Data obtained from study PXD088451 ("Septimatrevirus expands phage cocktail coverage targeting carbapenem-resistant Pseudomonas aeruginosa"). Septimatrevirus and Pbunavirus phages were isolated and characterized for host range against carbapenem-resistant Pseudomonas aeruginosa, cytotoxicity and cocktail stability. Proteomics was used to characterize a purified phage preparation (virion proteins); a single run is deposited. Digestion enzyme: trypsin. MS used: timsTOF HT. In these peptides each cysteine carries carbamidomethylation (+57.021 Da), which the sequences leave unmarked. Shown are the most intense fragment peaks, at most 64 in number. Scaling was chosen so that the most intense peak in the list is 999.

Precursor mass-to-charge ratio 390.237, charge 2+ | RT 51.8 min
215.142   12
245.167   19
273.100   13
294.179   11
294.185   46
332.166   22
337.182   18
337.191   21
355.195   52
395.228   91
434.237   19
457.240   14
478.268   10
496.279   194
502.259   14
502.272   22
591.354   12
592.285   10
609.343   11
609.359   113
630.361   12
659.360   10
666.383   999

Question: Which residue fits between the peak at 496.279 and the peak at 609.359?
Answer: They sit 113.080 apart, and that matches leucine or isoleucine (L/I) (residue mass 113.084).

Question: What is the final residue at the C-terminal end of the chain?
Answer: The residue is lysine (K).

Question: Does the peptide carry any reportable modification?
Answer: Nope.

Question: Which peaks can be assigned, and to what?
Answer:
294.179,y2+ +FK
395.228,y3+ +T
496.279,y4+ +T
609.359,y5+ +I
666.383,y6+ +G
478.268,y4-H2O+
591.354,y5-H2O+

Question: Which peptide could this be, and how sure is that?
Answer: IGITTFK
P(correct): 99%

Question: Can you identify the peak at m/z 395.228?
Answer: The identity of the m/z 395.228 peak is y3+: the last 3 residues (TFK), charge 1+.

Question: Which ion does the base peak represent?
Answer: The peak at m/z 666.383 belongs to y6+, i.e. the last 6 residues (GITTFK), charge 1+.